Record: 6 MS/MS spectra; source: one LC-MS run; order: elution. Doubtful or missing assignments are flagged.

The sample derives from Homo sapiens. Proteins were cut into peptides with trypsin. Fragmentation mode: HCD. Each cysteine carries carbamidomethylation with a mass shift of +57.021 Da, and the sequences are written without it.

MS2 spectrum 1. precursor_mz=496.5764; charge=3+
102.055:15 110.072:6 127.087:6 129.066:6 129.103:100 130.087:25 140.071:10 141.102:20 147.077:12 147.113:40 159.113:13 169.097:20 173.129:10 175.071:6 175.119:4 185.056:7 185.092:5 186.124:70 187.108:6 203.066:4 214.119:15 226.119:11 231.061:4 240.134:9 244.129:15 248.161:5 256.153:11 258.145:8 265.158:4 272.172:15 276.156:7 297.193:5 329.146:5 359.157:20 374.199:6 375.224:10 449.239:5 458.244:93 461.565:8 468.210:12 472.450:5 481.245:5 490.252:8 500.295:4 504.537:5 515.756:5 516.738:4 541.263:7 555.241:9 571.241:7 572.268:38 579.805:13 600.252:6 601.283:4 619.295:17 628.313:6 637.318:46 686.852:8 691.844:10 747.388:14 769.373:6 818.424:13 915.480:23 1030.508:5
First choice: NVDKDPAKEDVEK isolated at M+1, probability 85%; none of these, probability 15%
Ion assignments: immonium E (102.055), y1-H2O (129.103), y1-NH3 (130.087), internal-PA-CO (141.102), y1 (147.113), internal-PA (169.097), a2 (186.124), b2 (214.119), internal-DK (244.129), y2-H2O (258.145), y2 (276.156), internal-PAK (297.193), b3 (329.146), internal-DKD (359.157), y6^2+ (374.199), y3 (375.224), y8-H2O^2+ (449.239), y8^2+ (458.244), y4 (490.252), y9^2+ (515.756), internal-PAKED (541.263), b5-NH3 (555.241), b5 (572.268), y10^2+ (579.805), y5-H2O (601.283), y5 (619.295), y11-H2O^2+ (628.313), y11^2+ (637.318), y12^2+ (686.852), y6 (747.388), y7 (818.424), y8 (915.480), y9 (1030.508)

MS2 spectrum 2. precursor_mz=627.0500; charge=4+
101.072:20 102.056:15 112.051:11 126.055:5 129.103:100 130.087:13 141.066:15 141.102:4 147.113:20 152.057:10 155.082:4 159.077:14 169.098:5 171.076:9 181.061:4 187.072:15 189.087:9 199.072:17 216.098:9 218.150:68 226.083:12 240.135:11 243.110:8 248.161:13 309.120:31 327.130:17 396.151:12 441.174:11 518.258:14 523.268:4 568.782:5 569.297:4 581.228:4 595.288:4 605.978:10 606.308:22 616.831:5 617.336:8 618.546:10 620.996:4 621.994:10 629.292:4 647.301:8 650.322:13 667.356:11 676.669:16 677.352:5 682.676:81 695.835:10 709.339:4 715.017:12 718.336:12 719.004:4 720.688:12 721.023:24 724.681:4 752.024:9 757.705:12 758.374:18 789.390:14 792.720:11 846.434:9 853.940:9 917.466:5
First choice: ESQNPDQKDETNSIKREQETK isolated at M+1, probability 70%; ESQN(deam)PDQKDETNSIKREQETK, probability 10%; ESQNPDQ(deam)KDETNSIKREQETK, probability 5%
Ion assignments (top candidate): immonium Q (101.072), a1 (102.056), y1-H2O (129.103), y1-NH3 (130.087), y1 (147.113), a2 (189.087), b2-H2O (199.072), y2 (248.161), b3-H2O (327.130), b4-H2O (441.174), y14^3+ (569.297), y10^2+ (616.831), y10^2+ 13C (617.336), y16^3+ (650.322), y11^2+ (667.356), y17^3+ (682.676), y18^3+ (720.688), y18^3+ 13C (721.023), y13^2+ (789.390), y15^2+ (917.466)

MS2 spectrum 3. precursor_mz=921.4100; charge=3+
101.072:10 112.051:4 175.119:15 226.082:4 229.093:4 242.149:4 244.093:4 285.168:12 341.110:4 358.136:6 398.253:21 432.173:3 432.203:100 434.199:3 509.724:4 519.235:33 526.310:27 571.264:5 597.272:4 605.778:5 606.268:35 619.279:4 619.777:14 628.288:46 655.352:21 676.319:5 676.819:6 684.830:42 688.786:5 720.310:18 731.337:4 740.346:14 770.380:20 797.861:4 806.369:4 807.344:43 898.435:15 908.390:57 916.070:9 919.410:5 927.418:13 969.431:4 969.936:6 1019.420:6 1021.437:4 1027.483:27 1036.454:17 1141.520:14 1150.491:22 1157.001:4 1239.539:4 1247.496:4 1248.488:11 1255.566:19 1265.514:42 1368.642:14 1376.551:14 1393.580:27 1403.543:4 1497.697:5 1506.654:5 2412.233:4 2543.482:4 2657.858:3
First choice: RQLQEDQENNLQDNQTSNSSPCR isolated at M+1, probability 90%
Ion assignments: immonium Q (101.072), y1 (175.119), internal-NN (229.093), internal-QL (242.149), internal-DQ (244.093), b2 (285.168), internal-ENN (358.136), b3 (398.253), y3 (432.203), y9-H2O^2+ (509.724), y4 (519.235), b4 (526.310), b9^2+ (571.264), y5 (606.268), b10-H2O^2+ (619.279), b10-NH3^2+ (619.777), b10^2+ (628.288), b5 (655.352), b11-NH3^2+ (676.319), b11-NH3^2+ 13C (676.819), b11^2+ (684.830), y12-NH3^2+ (688.786), y6 (720.310), b12-NH3^2+ (740.346), b6 (770.380), b13-NH3^2+ (797.861), b13^2+ (806.369), y7 (807.344), b7 (898.435), y8 (908.390), b15^2+ (927.418), b16-NH3^2+ (969.431), b16-NH3^2+ 13C (969.936), y9-NH3 (1019.420), b8 (1027.483), y9 (1036.454), b9 (1141.520), y10 (1150.491), b20-NH3^2+ (1157.001), y11-NH3 (1248.488), b10 (1255.566), y11 (1265.514), b11 (1368.642), y12-NH3 (1376.551), y12 (1393.580), y13 (1506.654)

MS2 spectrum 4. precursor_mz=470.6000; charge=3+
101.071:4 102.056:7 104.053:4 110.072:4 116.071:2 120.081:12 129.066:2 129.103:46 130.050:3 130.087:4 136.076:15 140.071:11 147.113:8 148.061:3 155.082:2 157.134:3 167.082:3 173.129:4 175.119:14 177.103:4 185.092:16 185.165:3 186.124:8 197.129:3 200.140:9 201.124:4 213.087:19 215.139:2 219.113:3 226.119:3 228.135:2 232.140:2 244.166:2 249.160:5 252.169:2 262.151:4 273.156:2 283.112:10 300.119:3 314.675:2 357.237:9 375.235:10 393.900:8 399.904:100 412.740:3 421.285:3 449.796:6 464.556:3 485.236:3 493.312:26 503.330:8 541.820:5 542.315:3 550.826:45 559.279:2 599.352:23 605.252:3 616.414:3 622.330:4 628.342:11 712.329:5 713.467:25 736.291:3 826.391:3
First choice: (pyro)-QTPDSGKPLKISR, probability 90%
Ion assignments: immonium Q (101.071), y1 (175.119), a2 (185.092), b2 (213.087), y4^2+ (252.169), y2 (262.151), internal-SGK (273.156), internal-PDS (300.119), y6^2+ (357.237), y3 (375.235), y11^3+ (399.904), y7^2+ (421.285), y8^2+ (449.796), internal-PDSGK (485.236), y9^2+ (493.312), y4 (503.330), y10-H2O^2+ (541.820), y10-NH3^2+ (542.315), y10^2+ (550.826), y11^2+ (599.352), y5 (616.414), y6 (713.467)

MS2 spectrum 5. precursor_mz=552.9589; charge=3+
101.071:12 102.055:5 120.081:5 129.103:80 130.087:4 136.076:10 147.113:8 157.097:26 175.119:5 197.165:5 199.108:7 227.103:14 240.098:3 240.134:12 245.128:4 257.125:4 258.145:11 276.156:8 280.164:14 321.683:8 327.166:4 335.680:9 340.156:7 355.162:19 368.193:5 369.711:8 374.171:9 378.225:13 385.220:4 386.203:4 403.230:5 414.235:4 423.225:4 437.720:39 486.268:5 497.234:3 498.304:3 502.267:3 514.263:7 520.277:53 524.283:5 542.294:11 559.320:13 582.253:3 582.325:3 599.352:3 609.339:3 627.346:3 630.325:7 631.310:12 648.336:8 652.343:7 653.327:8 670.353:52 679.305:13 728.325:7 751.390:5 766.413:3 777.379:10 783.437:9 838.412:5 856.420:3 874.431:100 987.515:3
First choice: GVEKQQLPEQPFEK, probability 99%
Ion assignments: immonium Q (101.071), immonium E (102.055), immonium F (120.081), a2 (129.103), y1-NH3 (130.087), y1 (147.113), b2 (157.097), b4-NH3^2+ (199.108), internal-PE (227.103), internal-PF (245.128), internal-QQ (257.125), a3 (258.145), y2 (276.156), b6-NH3^2+ (327.166), b6^2+ (335.680), internal-PEQ (355.162), internal-EKQ-H2O (368.193), internal-PFE (374.171), internal-KQQ (385.220), internal-EKQ (386.203), b4 (414.235), y3 (423.225), y7^2+ (437.720), internal-KQQL (498.304), y4-H2O (502.267), internal-EKQQ (514.263), y4 (520.277), b5-H2O (524.283), b5 (542.294), y5-H2O (630.325), y5-NH3 (631.310), y5 (648.336), b6-H2O (652.343), b6-NH3 (653.327), b6 (670.353), internal-PEQPFE (728.325), b7-NH3 (766.413), y6 (777.379), b7 (783.437), y7-H2O (856.420), y7 (874.431), y8 (987.515)

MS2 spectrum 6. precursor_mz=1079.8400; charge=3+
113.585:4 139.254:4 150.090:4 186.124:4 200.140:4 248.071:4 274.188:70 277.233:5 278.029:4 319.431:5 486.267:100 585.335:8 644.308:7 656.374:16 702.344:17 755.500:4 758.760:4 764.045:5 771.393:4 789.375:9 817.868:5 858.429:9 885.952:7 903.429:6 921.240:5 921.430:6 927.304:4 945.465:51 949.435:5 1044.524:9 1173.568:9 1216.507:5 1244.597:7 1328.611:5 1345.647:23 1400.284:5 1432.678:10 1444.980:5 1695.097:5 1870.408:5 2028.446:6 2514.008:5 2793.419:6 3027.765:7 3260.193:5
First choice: VADCVVGKGSSDAVSPDTFTAEVSSDAVPDVR, probability 90%
Ion assignments: internal-GK (186.124), y2 (274.188), y4 (486.267), y5 (585.335), b6 (644.308), y6 (656.374), y7 (771.393), y8 (858.429), y17^2+ (903.429), y9 (945.465), y10 (1044.524), y11 (1173.568), y12 (1244.597), b14-NH3 (1328.611), b14 (1345.647), b15 (1432.678)